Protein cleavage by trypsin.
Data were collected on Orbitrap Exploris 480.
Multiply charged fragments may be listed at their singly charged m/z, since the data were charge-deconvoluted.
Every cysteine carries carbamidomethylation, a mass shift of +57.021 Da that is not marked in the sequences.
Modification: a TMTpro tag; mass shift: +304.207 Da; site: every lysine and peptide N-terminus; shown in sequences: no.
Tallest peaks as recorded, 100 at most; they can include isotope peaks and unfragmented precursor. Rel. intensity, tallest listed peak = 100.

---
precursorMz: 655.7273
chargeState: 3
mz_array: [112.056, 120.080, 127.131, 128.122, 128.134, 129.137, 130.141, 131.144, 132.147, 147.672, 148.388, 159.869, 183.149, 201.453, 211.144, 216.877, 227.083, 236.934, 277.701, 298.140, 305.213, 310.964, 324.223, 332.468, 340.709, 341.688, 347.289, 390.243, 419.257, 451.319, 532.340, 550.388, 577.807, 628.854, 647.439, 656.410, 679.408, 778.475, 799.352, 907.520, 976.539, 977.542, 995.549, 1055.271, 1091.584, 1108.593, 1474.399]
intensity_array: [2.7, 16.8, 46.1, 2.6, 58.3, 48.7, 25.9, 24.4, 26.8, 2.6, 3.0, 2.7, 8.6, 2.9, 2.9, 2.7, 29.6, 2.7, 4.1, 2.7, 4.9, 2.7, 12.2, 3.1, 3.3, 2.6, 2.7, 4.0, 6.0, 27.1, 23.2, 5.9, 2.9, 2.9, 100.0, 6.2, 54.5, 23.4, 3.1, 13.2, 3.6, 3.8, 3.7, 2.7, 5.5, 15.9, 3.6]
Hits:
#1 NLFVESNPIPVK (prob. 99%)
Mods: only the fixed ones | Molecular formula: C79[13C]14H151N17[15N]4O24 | Matched intensity: 84% | Backbone bonds with an ion: 9 of 11 | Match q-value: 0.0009
Interpreted peaks:
m/z 120.080: imm(F)
m/z 127.131: reporter
m/z 128.122: reporter
m/z 128.134: reporter
m/z 129.137: reporter
m/z 130.141: reporter
m/z 131.144: reporter
m/z 132.147: reporter
m/z 183.149: internal-PI-CO
m/z 211.144: internal-PI
m/z 305.213: whole tag
m/z 324.223: y3²⁺
m/z 419.257: b1
m/z 451.319: y1
m/z 532.340: b2
m/z 550.388: y2
m/z 647.439: y3
m/z 679.408: b3
m/z 778.475: b4
m/z 907.520: b5
m/z 976.539: b6-H2O
m/z 977.542: b6-H2O iso1
m/z 1108.593: b7